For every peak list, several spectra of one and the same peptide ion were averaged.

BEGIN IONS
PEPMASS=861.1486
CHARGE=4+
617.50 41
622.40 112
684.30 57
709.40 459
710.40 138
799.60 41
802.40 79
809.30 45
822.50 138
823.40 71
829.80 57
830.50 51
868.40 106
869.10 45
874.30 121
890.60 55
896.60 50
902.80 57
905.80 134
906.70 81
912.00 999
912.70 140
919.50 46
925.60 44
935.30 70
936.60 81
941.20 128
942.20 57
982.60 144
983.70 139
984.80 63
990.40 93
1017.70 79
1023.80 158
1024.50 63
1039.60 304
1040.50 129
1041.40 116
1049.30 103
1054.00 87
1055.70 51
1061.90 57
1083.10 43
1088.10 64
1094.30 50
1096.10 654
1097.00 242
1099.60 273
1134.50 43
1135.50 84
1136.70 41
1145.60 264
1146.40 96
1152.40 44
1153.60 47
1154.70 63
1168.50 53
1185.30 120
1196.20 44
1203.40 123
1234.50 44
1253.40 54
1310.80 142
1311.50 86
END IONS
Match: NDYDQTHTPM(ox)FHQM(ox)EGLIVDTNISFTNLK
Chance of being right: 0.99
Modifications: oxidation on M10 and oxidation on M14 | Bond coverage: 10 of 28 | From protein: Phenylalanine--tRNA ligase alpha subunit (pheS, P08312) | Taxon: Escherichia coli | Residues whose order the peaks leave open: N1-H7, T8-L17, F25-T26, N27-K29
Ion assignments: 622.40 = y5, 709.40 = y6, 710.40 = y6 isotope, 822.50 = y7, 823.40 = y7 isotope, 874.30 = b7, 912.00 = b23+++, 919.50 = y8-NH3, 936.60 = y8, 1023.80 = b26+++, 1039.60 = b17++, 1096.10 = b18++, 1135.50 = y10-NH3, 1136.70 = y10-NH3 isotope, 1145.60 = b19++, 1203.40 = b20++, 1310.80 = b22++

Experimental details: The sample was taken from Escherichia coli. The spectra were recorded with CID fragmentation. Low-resolution MS/MS; allow 0.5 m/z on fragment masses.